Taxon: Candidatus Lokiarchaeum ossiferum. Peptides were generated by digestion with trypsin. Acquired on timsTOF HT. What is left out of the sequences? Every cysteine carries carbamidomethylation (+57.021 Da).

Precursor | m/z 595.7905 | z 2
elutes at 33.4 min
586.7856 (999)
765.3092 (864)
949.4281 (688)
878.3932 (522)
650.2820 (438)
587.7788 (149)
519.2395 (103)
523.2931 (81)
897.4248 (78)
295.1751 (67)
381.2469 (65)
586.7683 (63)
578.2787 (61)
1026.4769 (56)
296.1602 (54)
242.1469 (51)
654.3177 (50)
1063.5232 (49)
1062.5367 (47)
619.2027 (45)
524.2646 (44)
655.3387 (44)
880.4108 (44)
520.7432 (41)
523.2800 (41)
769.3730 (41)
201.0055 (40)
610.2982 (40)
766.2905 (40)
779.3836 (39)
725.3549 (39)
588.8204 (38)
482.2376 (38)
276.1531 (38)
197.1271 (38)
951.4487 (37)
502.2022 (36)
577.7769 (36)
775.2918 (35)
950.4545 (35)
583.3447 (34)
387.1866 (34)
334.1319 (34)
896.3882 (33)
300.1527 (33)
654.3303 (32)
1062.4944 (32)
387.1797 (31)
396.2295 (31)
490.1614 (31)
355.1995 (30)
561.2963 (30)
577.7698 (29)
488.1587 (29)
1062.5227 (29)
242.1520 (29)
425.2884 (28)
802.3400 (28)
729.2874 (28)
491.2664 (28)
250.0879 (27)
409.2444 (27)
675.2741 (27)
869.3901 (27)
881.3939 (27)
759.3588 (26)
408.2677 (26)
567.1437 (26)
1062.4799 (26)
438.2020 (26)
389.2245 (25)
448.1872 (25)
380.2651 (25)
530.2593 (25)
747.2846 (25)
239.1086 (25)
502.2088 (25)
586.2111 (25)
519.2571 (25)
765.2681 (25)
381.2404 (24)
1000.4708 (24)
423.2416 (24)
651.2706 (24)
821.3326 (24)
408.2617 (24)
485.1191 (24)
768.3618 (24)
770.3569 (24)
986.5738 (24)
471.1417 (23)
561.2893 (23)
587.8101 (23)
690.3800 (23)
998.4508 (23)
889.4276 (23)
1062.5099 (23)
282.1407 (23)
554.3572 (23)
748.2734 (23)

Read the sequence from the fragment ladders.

The precursor at m/z 595.7905 with charge 2+ has a neutral mass of 1189.566 Da.

y ladder from the C-terminus, baseline water + proton = 19.018:
y2 276.1531: +257.1353 = a gap that could be A + W, or E + K, or R + T
y4 519.2395: +243.0864 = a gap that could be D + Q, or E + N, or G + W
y5 650.2820: +131.0425 = M
y6 765.3092: +115.0272 = D
y7 878.3932: +113.0840 = L/I
y8 949.4281: +71.0349 = A
y9 1062.5099: +113.0818 = L/I
From: last y ion; to: whole peptide (MH+); difference: 128.06 = Q

The steps fix QLALDM[gap 243.0864][gap 257.1353], where a mass stands for residues that they leave open. Each L may be isoleucine.

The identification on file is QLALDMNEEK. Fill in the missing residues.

- NE: calculated 243.086, observed 243.0864
- EK: calculated 257.138, observed 257.1353
Its calculated mass is 1189.565 Da, and the precursor gives 1189.566.

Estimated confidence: 99%
Fragment ions: 242.1520 b2 | 276.1531 y2 | 295.1751 b3-H2O | 296.1602 b3-NH3 | 300.1527 internal ALD | 387.1866 y3-H2O | 408.2617 b4-H2O | 409.2444 b4-NH3 | 490.1614 internal DMNE | 502.2088 y4-NH3 | 519.2395 y4 | 523.2931 b5-H2O | 524.2646 b5-NH3 | 586.7856 precursor-H2O^2 | 650.2820 y5 | 654.3303 b6-H2O | 748.2734 y6-NH3 | 765.3092 y6 | 768.3618 b7-H2O | 878.3932 y7 | 897.4248 b8-H2O | 949.4281 y8 | 1062.5099 y9